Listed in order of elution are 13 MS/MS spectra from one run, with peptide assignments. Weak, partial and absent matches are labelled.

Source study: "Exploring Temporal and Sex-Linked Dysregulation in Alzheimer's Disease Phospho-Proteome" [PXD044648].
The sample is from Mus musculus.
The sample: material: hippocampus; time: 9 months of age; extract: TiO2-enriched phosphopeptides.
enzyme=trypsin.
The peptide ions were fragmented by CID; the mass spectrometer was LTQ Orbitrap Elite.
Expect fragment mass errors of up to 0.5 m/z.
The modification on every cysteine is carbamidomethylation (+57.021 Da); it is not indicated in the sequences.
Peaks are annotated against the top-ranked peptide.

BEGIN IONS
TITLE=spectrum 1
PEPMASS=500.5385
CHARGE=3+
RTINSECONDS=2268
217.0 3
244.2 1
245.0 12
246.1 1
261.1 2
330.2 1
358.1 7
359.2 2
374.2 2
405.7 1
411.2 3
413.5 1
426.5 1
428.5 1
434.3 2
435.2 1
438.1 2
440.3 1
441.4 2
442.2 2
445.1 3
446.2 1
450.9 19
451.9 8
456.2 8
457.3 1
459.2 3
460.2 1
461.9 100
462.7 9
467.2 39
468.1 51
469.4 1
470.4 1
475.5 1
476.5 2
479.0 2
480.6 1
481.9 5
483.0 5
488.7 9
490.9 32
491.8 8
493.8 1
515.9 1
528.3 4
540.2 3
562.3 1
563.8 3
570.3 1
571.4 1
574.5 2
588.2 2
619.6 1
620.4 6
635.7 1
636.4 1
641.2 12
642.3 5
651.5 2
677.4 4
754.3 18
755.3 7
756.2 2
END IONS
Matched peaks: 445.1 y(4), 528.3 b(8)++, 563.8 b(9)++ +A, 620.4 b(10)++ +L, 677.4 b(11)++ +N, 468.1 parent-H3PO4+++
Sequence: HM[+15.9949]QMSS[+79.9663]QEALNK
Confidence in the match: 0.45
Other candidates: HMQM[+15.9949]SS[+79.9663]QEALNK (confidence 0.40); HMQM[+15.9949]S[+79.9663]SQEALNK (confidence 0.10)
Organism: Mus musculus

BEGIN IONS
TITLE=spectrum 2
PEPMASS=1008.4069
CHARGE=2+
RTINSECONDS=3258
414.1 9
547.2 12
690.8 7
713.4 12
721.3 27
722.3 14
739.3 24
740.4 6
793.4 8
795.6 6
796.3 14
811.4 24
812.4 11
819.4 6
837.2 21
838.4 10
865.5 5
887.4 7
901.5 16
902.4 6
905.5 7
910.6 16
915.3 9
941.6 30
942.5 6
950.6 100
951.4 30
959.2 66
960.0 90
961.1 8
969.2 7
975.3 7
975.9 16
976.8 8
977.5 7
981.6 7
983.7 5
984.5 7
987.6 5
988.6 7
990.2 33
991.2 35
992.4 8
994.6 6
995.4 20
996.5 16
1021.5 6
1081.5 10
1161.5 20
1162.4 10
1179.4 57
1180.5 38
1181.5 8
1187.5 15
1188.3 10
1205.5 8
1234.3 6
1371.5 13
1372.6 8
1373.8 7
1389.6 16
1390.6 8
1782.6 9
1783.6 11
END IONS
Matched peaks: 547.2 y(5), 811.4 y(7) +PS[+79.9663], 995.4 y(9) +PS, 1179.4 y(11) +PS, 1389.6 y(13) +PI, 837.2 b(8), 1021.5 b(10) +PS, 1205.5 b(12) +PS, 1782.6 b(17), 713.4 y(7)-H3PO4, 984.5 y(10)-H3PO4, 1081.5 y(11)-H3PO4, 1161.5 y(11)-H2O, 865.5 y(17)-H3PO4++, 905.5 y(17)-H2O++, 739.3 b(8)-H3PO4, 819.4 b(8)-H2O, 1187.5 b(12)-H2O, 1371.5 b(14)-H3PO4, 959.2 parent-H3PO4++, 740.4 b(8)-H3PO4 M+1, 812.4 y(7) M+1, 838.4 b(8) M+1, 996.5 y(9) M+1, 1180.5 y(11) M+1, 1188.3 b(12)-H2O M+1, 1390.6 y(13) M+1, 1783.6 b(17) M+1
Sequence: MGPSSS[+79.9663]PIPSPSPS[+79.9663]PTDSK
Confidence in the match: 0.80
Other candidates: MGPS[+79.9663]SSPIPSPSPS[+79.9663]PTDSK (confidence 0.10)
Organism: Mus musculus

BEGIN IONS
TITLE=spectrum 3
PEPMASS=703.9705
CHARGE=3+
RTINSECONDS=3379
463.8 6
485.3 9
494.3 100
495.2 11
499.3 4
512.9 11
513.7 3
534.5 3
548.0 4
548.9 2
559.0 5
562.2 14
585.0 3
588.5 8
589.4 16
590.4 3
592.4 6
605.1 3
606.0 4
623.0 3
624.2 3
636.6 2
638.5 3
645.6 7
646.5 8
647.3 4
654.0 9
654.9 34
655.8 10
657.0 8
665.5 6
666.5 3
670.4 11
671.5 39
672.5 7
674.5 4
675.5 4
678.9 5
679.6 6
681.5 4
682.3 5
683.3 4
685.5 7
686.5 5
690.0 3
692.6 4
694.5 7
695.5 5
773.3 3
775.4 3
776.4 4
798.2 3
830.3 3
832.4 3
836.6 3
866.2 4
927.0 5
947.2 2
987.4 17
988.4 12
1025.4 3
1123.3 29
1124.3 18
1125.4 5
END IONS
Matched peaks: 775.4 y(7), 987.4 y(9) +PD, 494.3 y(9)++, 592.4 y(11)++ +PV, 798.2 b(7), 512.9 b(9)++ +EP, 1123.3 b(10) +V, 670.4 y(6)-H2O, 485.3 y(9)-H2O++, 1025.4 b(10)-H3PO4, 562.2 b(10)++ or b(11)-H3PO4++, 671.5 parent-H3PO4+++, 988.4 y(9) M+1, 1124.3 b(10) M+1
Sequence: ASLS[+79.9663]PM[+15.9949]DEPVPDSESPVEK
Confidence in the match: 0.75
Other candidates: AS[+79.9663]LSPM[+15.9949]DEPVPDSESPVEK (confidence 0.15)
Organism: Mus musculus

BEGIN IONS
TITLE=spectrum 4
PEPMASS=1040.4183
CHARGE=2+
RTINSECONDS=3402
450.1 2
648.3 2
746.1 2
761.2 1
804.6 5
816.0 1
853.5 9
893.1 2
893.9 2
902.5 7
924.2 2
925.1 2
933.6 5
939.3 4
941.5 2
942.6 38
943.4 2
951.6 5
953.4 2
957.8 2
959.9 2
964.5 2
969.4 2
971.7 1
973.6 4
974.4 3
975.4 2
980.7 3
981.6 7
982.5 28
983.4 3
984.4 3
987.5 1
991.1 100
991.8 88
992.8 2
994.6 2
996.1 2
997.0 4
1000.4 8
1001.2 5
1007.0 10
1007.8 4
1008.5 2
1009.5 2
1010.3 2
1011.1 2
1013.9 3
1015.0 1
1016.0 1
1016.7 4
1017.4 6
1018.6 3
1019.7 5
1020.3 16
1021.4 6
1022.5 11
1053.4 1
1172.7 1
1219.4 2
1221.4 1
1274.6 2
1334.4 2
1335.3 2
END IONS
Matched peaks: 902.5 y(15)++, 939.3 b(8), 1334.4 b(11) +S[+79.9663]DI, 648.3 y(6)-H3PO4, 853.5 y(15)-H3PO4++, 991.1 parent-H3PO4++, 1335.3 b(11) M+1
Sequence: YLPEEVAHS[+79.9663]DIS[+79.9663]ETSSR
Confidence in the match: 0.55
Other candidates: YLPEEVAHS[+79.9663]DISETS[+79.9663]SR (confidence 0.20); YLPEEVAHS[+79.9663]DISETSS[+79.9663]R (confidence 0.15); YLPEEVAHS[+79.9663]DISET[+79.9663]SSR (confidence 0.05)
Organism: Mus musculus

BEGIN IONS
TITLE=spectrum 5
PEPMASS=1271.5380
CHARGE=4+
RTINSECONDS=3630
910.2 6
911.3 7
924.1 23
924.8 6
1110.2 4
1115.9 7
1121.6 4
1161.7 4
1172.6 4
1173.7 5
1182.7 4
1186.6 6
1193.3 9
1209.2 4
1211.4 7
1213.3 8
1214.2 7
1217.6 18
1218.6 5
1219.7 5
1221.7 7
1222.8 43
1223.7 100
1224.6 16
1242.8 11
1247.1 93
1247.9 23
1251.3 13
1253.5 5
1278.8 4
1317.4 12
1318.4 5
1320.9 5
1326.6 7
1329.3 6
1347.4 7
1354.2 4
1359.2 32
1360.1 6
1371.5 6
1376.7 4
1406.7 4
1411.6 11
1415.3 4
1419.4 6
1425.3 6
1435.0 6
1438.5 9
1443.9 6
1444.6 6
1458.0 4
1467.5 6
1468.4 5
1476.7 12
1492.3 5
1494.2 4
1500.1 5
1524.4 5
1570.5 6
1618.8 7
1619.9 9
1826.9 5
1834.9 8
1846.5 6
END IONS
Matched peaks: none made
Sequence: no confident match

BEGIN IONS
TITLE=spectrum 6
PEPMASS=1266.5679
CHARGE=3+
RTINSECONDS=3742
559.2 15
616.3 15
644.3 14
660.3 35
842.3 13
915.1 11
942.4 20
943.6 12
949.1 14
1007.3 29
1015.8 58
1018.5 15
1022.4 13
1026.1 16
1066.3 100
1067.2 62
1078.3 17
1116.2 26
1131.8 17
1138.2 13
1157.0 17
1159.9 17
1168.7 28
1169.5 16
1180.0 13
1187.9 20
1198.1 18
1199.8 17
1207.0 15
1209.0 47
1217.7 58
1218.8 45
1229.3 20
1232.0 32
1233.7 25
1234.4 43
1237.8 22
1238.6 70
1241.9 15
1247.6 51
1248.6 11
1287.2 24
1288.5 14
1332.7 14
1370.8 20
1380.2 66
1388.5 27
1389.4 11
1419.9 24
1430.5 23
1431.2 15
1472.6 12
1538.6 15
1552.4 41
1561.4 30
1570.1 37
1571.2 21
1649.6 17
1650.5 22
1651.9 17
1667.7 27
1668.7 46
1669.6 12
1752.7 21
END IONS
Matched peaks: 559.2 y(5), 660.3 y(6) +T, 1018.5 y(10), 644.3 y(13)++ +PAT, 1388.5 y(14) +T, 1015.8 y(21)++, 1066.3 y(22)++ +T, 1187.9 y(25)++ +GSV, 1430.5 y(30)++, 1667.7 b(18), 1570.1 b(34)++, 1668.7 b(36)++ +TP, 942.4 b(11)-H3PO4, 1022.4 b(11)-H2O, 1649.6 b(18)-H2O, 1207.0 b(27)-H3PO4++, 1234.4 parent-H3PO4+++, 1389.4 y(14) M+1
Sequence: SAT[+79.9663]PATDGSATPATDGSVTPATDGSITPATDGSVTPATDR
Confidence in the match: 0.40
Other candidates: S[+79.9663]ATPATDGSATPATDGSVTPATDGSITPATDGSVTPATDR (confidence 0.25); SATPAT[+79.9663]DGSATPATDGSVTPATDGSITPATDGSVTPATDR (confidence 0.10); SATPATDGSAT[+79.9663]PATDGSVTPATDGSITPATDGSVTPATDR (confidence 0.05)

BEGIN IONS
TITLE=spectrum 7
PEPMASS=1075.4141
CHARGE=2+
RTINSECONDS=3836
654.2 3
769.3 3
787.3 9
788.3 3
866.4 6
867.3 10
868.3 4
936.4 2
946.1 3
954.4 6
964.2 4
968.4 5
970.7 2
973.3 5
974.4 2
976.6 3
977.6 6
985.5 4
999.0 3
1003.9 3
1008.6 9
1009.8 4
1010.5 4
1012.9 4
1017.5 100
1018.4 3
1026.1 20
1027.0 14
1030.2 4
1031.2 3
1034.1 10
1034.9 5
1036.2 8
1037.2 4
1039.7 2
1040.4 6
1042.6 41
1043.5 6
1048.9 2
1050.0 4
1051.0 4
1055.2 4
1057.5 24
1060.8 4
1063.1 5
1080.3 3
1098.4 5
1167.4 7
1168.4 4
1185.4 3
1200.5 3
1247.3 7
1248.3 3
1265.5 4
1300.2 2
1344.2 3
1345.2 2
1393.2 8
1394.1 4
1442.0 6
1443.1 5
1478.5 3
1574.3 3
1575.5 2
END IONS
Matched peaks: none made
Sequence: unidentified

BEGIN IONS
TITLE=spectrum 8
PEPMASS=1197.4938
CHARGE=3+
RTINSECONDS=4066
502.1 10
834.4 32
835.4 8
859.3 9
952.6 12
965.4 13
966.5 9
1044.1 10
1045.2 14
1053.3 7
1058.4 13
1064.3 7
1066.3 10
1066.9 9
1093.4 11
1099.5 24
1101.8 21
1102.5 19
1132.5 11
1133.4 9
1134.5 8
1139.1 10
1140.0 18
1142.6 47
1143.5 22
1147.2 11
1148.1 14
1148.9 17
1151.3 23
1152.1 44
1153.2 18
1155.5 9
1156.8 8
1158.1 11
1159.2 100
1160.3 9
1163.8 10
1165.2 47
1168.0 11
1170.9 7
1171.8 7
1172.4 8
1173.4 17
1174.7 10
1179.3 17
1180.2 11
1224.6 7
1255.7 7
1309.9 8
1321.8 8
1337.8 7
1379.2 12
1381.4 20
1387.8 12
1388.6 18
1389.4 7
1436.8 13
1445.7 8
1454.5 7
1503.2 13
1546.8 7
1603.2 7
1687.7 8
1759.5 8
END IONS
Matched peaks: 834.4 y(7), 965.4 y(8) +M, 952.6 y(16)++, 1058.4 y(18)++ +PD, 1101.8 y(19)++ +S, 1159.2 y(20)++ +D, 1337.8 y(24)++, 1381.4 y(25)++ +S, 1445.7 y(26)++ +E, 1503.2 y(27)++ +D, 1388.6 b(14), 1687.7 b(17) +SPD, 1066.3 b(21)++, 1379.2 b(26)++, 1053.3 y(19)-H3PO4++, 1436.8 y(26)-H2O++, 1454.5 y(27)-H3PO4++, 1165.2 parent-H3PO4+++, 835.4 y(7) M+1, 966.5 y(8) M+1, 1389.4 b(14) M+1
Sequence: GPSSQEDESGGLEDSPDRGACST[+79.9663]PEMPQFESVK
Confidence in the match: 0.50
Other candidates: GPSSQEDESGGLEDSPDRGACS[+79.9663]TPEMPQFESVK (confidence 0.35)
Organism: Mus musculus

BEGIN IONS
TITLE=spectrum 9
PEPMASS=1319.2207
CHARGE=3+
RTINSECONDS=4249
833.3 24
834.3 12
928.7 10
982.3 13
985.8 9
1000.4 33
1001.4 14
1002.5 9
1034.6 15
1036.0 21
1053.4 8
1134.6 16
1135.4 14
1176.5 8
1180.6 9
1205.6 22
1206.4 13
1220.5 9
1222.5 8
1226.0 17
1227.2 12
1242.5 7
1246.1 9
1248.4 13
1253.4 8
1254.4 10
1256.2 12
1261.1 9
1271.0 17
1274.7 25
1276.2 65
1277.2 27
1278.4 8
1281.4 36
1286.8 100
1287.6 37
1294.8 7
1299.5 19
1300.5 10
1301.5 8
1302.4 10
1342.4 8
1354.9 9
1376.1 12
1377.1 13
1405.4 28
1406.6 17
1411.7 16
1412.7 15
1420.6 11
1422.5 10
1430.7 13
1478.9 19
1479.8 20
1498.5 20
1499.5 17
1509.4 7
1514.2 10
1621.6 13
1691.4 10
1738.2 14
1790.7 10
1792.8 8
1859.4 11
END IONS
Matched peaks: 833.3 y(7), 1000.4 y(8) +S[+79.9663], 1299.5 y(11) +DAL, 1498.5 y(13) +AQ, 1034.6 y(18)++, 1276.2 y(22)++, 1376.1 y(24)++ +AE, 1411.7 y(25)++ +A, 1134.6 b(11), 1205.6 b(12) +A, 1405.4 b(14) +AE, 1422.5 b(27)++, 1478.9 b(28)++ +L, 982.3 y(8)-H2O, 1281.4 y(11)-H2O, 1036.0 y(19)-H3PO4++, 1176.5 y(21)-H3PO4++, 1790.7 b(18)-H3PO4, 1180.6 b(23)-H3PO4++, 1220.5 b(23)-H2O++, 1256.2 b(24)-H2O++, 1286.8 parent-H3PO4+++, 834.3 y(7) M+1, 1001.4 y(8) M+1, 1206.4 b(12) M+1, 1300.5 y(11) M+1, 1406.6 b(14) M+1, 1499.5 y(13) M+1
Sequence: APSPEPPTEEVAAETNS[+79.9663]TPDDLEAQDALS[+79.9663]PETTEEK
Confidence in the match: 0.55
Other candidates: APSPEPPTEEVAAETNST[+79.9663]PDDLEAQDALS[+79.9663]PETTEEK (confidence 0.20); APSPEPPTEEVAAET[+79.9663]NSTPDDLEAQDALS[+79.9663]PETTEEK (confidence 0.10)
Organism: Mus musculus

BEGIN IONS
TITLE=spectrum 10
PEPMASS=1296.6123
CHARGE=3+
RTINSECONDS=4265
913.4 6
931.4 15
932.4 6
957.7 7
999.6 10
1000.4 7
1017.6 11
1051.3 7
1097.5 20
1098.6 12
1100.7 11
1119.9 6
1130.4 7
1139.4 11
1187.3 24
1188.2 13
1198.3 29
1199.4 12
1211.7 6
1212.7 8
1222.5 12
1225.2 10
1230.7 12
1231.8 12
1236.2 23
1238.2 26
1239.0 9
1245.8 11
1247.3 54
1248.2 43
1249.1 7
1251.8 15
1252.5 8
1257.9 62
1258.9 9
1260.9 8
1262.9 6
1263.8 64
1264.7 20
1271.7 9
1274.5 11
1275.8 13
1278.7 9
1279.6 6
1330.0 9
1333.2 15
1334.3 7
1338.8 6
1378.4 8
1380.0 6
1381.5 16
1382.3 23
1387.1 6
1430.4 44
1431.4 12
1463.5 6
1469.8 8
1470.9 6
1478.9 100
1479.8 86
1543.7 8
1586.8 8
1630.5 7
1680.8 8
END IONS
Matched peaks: none made
Sequence: no confident match

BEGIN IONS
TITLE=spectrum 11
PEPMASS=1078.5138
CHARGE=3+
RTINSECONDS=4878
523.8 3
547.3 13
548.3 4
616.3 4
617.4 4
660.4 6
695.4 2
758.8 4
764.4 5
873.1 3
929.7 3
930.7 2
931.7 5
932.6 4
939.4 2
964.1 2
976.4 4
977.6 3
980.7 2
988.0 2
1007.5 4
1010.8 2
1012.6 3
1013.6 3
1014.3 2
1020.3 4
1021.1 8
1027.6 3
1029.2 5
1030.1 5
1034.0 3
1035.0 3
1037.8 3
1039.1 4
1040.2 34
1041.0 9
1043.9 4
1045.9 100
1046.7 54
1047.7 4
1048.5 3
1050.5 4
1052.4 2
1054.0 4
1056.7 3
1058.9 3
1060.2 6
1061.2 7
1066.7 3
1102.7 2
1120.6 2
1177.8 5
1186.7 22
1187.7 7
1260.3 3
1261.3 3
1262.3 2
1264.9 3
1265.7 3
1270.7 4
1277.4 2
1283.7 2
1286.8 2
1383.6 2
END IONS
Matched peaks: none made
Sequence: not identified

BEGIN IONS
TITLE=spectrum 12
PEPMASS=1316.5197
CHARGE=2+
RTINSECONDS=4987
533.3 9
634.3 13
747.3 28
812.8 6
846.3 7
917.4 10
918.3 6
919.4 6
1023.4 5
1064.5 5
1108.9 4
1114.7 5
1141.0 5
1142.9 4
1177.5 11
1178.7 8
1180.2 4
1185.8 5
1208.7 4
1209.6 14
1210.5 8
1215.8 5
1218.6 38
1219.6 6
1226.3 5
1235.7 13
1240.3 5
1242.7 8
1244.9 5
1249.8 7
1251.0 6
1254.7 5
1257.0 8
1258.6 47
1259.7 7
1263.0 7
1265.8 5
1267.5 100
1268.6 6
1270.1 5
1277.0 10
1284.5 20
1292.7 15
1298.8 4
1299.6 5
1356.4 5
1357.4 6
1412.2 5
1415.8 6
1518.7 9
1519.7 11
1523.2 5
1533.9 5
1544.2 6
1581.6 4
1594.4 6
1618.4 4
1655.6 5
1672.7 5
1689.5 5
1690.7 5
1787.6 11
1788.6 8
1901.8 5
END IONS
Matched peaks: 533.3 y(5), 634.3 y(6) +T, 747.3 y(7) +L, 846.3 y(8) +V, 917.4 y(9) +A, 1064.5 y(10) +M[+15.9949], 1177.5 y(11) +L, 1292.7 y(12) +D, 1518.7 y(14) +PE, 1357.4 b(12)-H3PO4, 1787.6 b(16)-H3PO4, 1267.5 parent-H3PO4++, 918.3 y(9) M+1, 1788.6 b(16)-H3PO4 M+1
Sequence: YVEDTDGS[+79.9663]S[+79.9663]PEDLM[+15.9949]AVLTGAEEK
Confidence in the match: 0.55
Other candidates: YVEDT[+79.9663]DGSS[+79.9663]PEDLM[+15.9949]AVLTGAEEK (confidence 0.20); YVEDT[+79.9663]DGS[+79.9663]SPEDLM[+15.9949]AVLTGAEEK (confidence 0.05)
Organism: Mus musculus

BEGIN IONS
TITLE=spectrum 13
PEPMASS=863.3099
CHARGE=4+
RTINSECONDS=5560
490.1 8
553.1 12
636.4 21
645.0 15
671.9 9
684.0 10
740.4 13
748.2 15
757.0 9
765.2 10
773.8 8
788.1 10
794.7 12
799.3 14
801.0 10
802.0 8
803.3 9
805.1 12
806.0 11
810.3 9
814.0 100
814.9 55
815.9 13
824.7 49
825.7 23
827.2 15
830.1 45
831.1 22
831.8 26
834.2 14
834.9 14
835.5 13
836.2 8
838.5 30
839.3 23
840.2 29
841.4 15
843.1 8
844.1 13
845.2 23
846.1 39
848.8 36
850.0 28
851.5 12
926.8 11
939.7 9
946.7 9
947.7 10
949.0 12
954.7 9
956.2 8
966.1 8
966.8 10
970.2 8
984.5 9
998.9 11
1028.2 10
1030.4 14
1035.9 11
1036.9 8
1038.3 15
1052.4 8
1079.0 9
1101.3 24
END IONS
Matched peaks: none made
Sequence: unidentified